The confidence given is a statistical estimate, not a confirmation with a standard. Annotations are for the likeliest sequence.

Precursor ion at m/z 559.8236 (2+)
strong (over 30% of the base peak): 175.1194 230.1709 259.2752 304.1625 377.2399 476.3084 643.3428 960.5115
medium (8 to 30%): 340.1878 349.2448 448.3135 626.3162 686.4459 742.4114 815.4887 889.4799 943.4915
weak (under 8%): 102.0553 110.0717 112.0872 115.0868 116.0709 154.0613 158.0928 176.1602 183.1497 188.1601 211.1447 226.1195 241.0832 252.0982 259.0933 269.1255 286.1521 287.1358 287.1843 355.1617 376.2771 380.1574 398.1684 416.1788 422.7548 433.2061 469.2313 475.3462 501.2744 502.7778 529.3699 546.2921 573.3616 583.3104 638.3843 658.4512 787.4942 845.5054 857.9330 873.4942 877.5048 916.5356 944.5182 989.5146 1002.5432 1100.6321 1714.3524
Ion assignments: y1 +R 175.1194, y2 +E 304.1625, y3 +E 433.2061, y4 +I 546.2921, y5 +P 643.3428, y6 +V 742.4114, b1 +[TMT6plex]-F 377.2399, b2 +V 476.3084, b3 +P 573.3616, b4 +I 686.4459, b5 +E 815.4887, y1-17 158.0928, y2-18 286.1521, y2-17 287.1358, y3-17 416.1788, y5-17 626.3162, a1 349.2448, a2 448.3135, a4 658.4512, a5 787.4942, internal PI-28 183.1497, internal PI 211.1447, internal EE-18 241.0832, internal EE 259.0933, internal PIE 340.1878, internal PIEE 469.2313, Imm-E 102.0553, Imm-R-17 112.0872, tag ion 230.1709
First choice: [TMT6plex]-FVPIEER (99%)
Mods: a TMT 6/10/11-plex tag on the N-terminus
Chemical formula: C49[13C]4H84N11[15N]O14
Monoisotopic mass: 1117.6334 Da
Bond coverage: 6 of 6
From protein: Citrate synthase 2 (citZ, P39120)

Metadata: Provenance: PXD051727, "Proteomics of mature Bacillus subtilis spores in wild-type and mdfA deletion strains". Origin (species): Bacillus subtilis PY79. Enzyme: trypsin. Which instrument? Orbitrap Fusion.